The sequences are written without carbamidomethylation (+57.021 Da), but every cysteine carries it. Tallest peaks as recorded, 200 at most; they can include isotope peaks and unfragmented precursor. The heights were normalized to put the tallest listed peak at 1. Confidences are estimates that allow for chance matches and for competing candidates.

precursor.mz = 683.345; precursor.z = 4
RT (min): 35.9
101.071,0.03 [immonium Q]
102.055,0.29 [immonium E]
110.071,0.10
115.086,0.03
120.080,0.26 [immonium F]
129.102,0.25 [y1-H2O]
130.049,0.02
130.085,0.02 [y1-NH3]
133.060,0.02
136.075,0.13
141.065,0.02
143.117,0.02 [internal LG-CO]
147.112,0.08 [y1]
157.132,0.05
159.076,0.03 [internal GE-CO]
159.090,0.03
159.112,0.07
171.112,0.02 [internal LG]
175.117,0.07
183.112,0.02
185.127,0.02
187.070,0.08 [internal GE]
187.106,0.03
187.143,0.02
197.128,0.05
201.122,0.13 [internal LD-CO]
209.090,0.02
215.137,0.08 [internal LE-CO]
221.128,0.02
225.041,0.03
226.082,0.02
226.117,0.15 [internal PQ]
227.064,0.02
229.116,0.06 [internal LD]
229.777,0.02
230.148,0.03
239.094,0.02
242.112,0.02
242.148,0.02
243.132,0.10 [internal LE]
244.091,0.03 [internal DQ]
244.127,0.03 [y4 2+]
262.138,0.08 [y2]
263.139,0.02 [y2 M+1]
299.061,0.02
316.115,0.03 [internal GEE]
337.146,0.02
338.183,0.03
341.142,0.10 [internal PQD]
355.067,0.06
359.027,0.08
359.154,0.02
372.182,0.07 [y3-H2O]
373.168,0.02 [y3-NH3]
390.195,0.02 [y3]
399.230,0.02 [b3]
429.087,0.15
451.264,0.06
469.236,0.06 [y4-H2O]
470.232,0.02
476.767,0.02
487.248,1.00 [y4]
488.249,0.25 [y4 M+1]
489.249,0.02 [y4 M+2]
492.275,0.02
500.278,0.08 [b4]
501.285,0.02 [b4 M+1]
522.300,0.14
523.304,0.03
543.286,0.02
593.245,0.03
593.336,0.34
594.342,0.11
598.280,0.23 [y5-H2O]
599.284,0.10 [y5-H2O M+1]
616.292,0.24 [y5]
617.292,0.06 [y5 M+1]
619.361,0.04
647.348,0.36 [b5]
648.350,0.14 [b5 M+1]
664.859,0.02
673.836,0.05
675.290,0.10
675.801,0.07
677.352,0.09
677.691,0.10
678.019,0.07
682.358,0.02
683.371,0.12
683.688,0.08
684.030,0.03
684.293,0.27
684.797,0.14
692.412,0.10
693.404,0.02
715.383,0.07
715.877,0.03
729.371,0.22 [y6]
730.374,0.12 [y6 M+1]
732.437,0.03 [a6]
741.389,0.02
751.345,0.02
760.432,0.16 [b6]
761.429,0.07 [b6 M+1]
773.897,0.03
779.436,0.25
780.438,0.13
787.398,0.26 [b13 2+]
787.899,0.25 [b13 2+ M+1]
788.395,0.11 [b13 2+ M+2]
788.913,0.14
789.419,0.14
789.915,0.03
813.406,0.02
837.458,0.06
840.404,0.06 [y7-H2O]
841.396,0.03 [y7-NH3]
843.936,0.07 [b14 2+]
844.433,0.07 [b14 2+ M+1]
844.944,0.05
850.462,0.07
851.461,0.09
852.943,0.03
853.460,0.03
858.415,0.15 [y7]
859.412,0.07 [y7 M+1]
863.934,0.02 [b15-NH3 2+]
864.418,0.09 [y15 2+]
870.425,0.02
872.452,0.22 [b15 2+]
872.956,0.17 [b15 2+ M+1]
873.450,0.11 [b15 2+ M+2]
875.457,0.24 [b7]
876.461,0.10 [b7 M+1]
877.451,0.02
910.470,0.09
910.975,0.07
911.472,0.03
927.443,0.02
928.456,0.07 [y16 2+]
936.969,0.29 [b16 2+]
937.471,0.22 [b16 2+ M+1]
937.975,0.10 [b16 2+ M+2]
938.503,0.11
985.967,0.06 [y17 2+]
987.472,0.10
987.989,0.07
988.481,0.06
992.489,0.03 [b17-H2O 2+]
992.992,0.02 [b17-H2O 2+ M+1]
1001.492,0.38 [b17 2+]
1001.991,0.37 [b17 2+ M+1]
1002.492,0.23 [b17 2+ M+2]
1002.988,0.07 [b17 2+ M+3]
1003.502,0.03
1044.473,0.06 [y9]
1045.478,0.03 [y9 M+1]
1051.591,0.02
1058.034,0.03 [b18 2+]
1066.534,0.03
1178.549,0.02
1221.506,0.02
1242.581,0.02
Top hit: RLETFLDQGERVELGEELEPQDK (0.99)
Modifications: none
Molecular formula: C117H188N32O43
Calculated mass: 2729.3508 Da
Explained intensity: 63%
Cleavages seen: 16 of 22
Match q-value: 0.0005
Species: Vibrio cholerae
Precursor neutral mass: 2729.351 Da

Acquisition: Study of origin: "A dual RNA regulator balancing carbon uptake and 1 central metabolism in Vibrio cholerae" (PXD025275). The sample was prepared from Vibrio cholerae O1 biovar El Tor str. N16961. Experimental condition: material: cell lysate immunoprecipitate; genotype: wild type with SPA-tagged vcdP over-expression plasmid; treatment: anti-FLAG pull-down; medium: LB; time: mid-log phase. The digest was prepared with trypsin. Fragment spectra were generated by HCD and measured on Q Exactive Plus.